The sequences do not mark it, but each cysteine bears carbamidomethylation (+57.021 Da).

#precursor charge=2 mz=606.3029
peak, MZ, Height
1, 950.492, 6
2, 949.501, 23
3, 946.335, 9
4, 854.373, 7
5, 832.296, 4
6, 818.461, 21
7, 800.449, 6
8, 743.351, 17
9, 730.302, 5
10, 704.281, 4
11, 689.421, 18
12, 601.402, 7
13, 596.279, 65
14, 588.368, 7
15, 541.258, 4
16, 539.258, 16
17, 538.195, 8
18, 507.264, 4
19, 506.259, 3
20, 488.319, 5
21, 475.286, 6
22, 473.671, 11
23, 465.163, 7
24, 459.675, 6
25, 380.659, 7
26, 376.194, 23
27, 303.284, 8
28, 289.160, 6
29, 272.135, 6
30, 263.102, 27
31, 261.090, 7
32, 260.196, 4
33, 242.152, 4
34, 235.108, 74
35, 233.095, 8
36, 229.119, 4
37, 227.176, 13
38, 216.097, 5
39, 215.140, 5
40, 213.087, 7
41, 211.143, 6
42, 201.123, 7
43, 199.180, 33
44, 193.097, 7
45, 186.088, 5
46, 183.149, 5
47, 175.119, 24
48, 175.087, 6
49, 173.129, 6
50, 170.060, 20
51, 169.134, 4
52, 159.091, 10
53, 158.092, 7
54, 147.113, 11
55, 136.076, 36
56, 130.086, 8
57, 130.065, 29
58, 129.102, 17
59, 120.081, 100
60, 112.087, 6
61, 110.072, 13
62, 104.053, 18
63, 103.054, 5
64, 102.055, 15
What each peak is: 147.113 (y1+), 260.196 (y2+), 475.286 (y4+), 588.368 (y5+), 689.421 (y6+), 818.461 (y7+), 949.501 (y8+), 263.102 (b2+), 129.102 (y1-H2O+), 130.086 (y1-NH3+), 800.449 (y7-H2O+), 235.108 (a2+), 102.055 (imm. E), 104.053 (imm. M), 120.081 (imm. F)
Suggested sequence: DFMETLNTLK, 99%
Mods: none
Calculated monoisotopic mass: 1210.5904 Da
Mass error: +0.7 ppm
Backbone bonds with an ion: 7 of 9
Order not shown by the fragments: D1-F2, N7-T8

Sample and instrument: The sample was prepared from Homo sapiens. Recorded for this sample: material: brain tissue; clinical group: idiopathic Parkinson's disease. Digestion was done with trypsin. Setup: Q Exactive HF, HCD.